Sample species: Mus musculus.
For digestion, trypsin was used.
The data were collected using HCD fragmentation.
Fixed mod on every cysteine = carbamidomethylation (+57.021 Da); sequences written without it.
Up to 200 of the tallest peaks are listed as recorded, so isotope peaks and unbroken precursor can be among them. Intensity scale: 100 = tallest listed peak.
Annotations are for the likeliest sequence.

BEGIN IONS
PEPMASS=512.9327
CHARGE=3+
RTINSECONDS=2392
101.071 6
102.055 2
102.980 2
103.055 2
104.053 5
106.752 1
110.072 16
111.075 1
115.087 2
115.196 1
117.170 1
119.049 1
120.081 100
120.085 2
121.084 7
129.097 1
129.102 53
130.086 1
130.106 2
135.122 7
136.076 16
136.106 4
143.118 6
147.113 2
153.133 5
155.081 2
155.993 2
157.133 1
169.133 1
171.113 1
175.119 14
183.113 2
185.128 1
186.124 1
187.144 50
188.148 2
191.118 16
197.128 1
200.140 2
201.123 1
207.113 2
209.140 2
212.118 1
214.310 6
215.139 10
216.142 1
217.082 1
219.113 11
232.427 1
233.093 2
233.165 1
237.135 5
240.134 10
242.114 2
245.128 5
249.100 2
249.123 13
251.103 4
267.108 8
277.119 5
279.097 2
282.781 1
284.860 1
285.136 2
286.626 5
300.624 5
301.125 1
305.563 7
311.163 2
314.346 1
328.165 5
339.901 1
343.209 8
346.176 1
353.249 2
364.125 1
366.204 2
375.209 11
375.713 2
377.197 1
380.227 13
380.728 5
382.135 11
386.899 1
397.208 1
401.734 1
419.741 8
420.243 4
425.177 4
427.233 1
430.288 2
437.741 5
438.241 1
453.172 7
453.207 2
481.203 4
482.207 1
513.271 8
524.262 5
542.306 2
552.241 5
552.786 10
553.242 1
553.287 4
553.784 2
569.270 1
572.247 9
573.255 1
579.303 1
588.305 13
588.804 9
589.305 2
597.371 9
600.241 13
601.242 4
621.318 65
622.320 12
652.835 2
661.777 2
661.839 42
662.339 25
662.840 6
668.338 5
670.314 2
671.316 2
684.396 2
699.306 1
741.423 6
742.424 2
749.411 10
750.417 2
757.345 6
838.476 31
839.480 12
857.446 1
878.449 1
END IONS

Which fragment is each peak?
y1 +K(+6) 153.133, y3 +TV 353.249, y5 +PF 597.371, y6 +S 684.396, y7 +G 741.423, y8 +P 838.476, y8(2+) 419.741, b2 +FA 219.113, b5 +DEH 600.241, b5(2+) 300.624, b6 +V 699.306, y1-H2O 135.122, y1-NH3 136.106, a2 191.118, a5 572.247, a6 671.316, PGS internal 242.114, PFT-H2O internal 328.165, PFT internal 346.176, DEH-H2O internal 364.125, DEH internal 382.135, ADEH internal 453.172, DEHV internal 481.203, E immonium 102.055, H immonium 110.072, F immonium 120.081, H immonium iso1 111.075, F immonium iso1 121.084, b5(2+) iso1 301.125, y8(2+) iso1 420.243, DEHV internal iso1 482.207, a5 iso1 573.255, b5 iso1 601.242, y7 iso1 742.424, y8 iso1 839.480

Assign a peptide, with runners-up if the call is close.
1. FADEHVPGSPFTVK(+6) | confident, 99%

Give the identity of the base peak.
m/z 120.081 corresponds to F immonium, i.e. the immonium ion of phenylalanine.

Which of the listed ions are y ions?
y1, y3, y5, y6, y7 and y8.

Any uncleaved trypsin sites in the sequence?
No missed cleavages.